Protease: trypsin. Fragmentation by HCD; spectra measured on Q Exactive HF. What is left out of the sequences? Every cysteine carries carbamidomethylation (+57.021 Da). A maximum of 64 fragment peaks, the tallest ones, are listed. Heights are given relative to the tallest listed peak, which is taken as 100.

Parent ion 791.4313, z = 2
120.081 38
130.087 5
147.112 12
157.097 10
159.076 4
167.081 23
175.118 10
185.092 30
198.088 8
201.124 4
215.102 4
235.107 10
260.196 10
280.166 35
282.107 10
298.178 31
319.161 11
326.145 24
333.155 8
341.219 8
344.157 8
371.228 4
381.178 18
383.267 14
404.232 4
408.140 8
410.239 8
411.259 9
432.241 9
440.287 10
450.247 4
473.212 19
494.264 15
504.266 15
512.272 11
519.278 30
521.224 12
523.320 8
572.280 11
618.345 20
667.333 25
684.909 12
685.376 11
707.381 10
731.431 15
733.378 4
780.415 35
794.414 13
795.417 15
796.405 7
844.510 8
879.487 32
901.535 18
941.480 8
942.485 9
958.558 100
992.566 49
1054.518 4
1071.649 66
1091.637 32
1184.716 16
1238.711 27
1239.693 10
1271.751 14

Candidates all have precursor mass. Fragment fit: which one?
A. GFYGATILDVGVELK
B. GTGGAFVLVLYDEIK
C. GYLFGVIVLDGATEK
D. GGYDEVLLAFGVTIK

B = GTGGAFVLVLYDEIK. Ion types: b and y; matched: 2 for A, 11 for B, 2 for C and 2 for D.

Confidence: 99%
Fragment annotation: 120.08 (Imm-F), 130.09 (y1-NH3), 147.11 (y1), 159.08 (b2), 198.09 (b3-H2O), 260.20 (y2), 326.15 (b5-H2O), 333.16 (GGAF internal), 344.16 (b5), 371.23 (y3-H2O), 408.14 (YDE internal), 473.21 (b6-H2O), 504.27 (y4), 521.22 (LYDE internal), 572.28 (b7-H2O), 667.33 (y5), 685.38 (b8-H2O), 780.42 (y6), 879.49 (y7), 992.57 (y8), 1091.64 (y9), 1238.71 (y10)
Probable co-eluting peptide: VDPSIIGGLIVSIGDK (2+), giving 215.10 (b2), 319.16 (y3), 512.27 (b5), 519.28 (y5), 618.35 (y6), 731.43 (y7), 844.51 (y8), 901.54 (y9), 958.56 (y10), 1071.65 (y11), 1271.75 (y13)